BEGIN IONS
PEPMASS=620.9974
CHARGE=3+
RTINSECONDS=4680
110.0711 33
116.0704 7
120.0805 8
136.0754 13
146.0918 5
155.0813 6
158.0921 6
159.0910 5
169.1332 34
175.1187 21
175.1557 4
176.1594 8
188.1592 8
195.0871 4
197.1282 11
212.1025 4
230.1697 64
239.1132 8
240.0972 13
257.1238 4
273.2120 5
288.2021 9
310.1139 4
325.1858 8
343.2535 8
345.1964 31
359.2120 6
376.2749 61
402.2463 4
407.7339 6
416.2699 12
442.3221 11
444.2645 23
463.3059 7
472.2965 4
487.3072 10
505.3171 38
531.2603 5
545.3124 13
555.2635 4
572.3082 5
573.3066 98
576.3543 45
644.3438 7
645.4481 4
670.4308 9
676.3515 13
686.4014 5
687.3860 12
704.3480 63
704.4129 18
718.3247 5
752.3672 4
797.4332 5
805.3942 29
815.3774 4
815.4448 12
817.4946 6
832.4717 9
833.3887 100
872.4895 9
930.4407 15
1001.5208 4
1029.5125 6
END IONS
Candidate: (+229.16)-DVEMEPVQQAEK(+229.16)
Est. probability: 99%
Other possibilities: nothing close
Mods: a TMT 6/10/11-plex tag on the N-terminus and a TMT 6/10/11-plex tag on K12 | Chemical formula: C74[13C]8H135N17[15N]2O27S | Monoisotopic mass: 1859.9705 Da | Bond coverage: 11 of 11 | Protein: Rho-associated protein kinase 1 (ROCK1, Q13464) | Position in protein: 1209-1220 | Organism: Homo sapiens | Order not fixed by the main ion series: none
Labelled peaks: 169.1332 internal PV-28 | 197.1282 internal PV | 230.1697 tag ion | 257.1238 internal QQ | 325.1858 internal PVQ | 345.1964 b1 | 376.2749 y1 | 407.7339 y5-18(2+) | 416.2699 a2 | 444.2645 b2 | 487.3072 y2-18 | 505.3171 y2 | 545.3124 a3 | 573.3066 b3 | 576.3543 y3 | 676.3515 a4 | 686.4014 y4-18 | 687.3860 y4-17 | 704.3480 b4 | 704.4129 y4 | 805.3942 a5 | 815.3774 b5-18 | 815.4448 y5-17 | 832.4717 y5 | 833.3887 b5 | 930.4407 b6 | 1001.5208 a7 | 1029.5125 b7

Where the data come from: Species: Homo sapiens. Sample conditions: strain: KKU-100; material: biliary tract cancer cells; extract: whole proteome. Proteins were proteolysed with trypsin. The spectra were recorded on Q Exactive.